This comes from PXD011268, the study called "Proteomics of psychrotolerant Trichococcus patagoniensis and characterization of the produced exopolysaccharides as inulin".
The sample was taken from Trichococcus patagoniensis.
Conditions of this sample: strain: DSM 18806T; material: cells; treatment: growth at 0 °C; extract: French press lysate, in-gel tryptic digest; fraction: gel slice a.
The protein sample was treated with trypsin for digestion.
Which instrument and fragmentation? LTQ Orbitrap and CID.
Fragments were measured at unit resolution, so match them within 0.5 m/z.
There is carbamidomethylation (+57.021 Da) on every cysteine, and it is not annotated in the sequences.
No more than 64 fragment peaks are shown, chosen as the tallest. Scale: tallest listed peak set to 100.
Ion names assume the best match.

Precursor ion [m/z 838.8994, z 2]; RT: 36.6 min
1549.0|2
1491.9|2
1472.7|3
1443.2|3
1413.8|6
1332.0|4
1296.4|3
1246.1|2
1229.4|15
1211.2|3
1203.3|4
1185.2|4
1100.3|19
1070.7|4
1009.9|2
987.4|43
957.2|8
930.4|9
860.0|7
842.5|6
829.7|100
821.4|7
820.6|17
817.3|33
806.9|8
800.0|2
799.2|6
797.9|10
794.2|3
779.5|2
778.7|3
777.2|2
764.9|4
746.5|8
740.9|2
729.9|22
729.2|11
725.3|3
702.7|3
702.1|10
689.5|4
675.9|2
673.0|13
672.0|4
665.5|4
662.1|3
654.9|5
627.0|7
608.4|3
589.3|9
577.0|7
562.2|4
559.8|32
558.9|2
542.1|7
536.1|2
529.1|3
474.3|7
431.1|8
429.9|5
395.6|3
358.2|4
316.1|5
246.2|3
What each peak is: 474.3 [y4]; 589.3 [y5 +D]; 702.1 [y6 +L]; 817.3 [y7 +D]; 930.4 [y8 +L]; 987.4 [y9 +G]; 1100.3 [y10 +L]; 1229.4 [y11 +E]; 577.0 [b5]; 1203.3 [b11]; 799.2 [y7-H2O]; 316.1 [b3-NH3]; 429.9 [b4-H2O]; 431.1 [b4-NH3]; 672.0 [b6-H2O]; 729.2 [b7-H2O]; 957.2 [b9-H2O]; 1185.2 [b11-H2O]; 662.1 [a6]; 673.0 [y12^2+ or b6-NH3]; 829.7 [prec-H2O^2+]; 800.0 [y7-H2O 13C]
Proposed peptides: {"QGM(ox)DELGLDLDEVAR": "confident"}
Molecular formula: C68H113N19O28S | Mass error: +7.1 ppm | Backbone bonds with an ion: 8 of 14 | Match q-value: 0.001 | Measured neutral mass: 1675.784 Da | Order not shown by the fragments: Q1-D4, E12-R15